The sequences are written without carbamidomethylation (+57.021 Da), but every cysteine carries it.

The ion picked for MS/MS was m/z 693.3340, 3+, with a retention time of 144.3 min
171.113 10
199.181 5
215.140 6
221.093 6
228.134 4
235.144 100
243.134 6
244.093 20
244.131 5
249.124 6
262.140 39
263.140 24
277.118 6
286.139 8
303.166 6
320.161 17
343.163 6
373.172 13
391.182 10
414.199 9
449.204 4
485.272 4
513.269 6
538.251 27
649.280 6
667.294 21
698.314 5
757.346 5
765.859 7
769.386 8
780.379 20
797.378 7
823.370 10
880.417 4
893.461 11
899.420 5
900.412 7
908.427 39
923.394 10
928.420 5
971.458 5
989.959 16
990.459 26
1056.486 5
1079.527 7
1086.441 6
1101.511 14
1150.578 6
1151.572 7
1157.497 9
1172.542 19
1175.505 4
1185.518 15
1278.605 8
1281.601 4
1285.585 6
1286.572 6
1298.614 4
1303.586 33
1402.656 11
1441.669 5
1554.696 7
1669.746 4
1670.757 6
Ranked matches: no confident match
Measured neutral mass: 2076.980 Da

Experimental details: Protein digestion was performed with trypsin. Spectra were acquired by HCD fragmentation; the instrument was Q Exactive.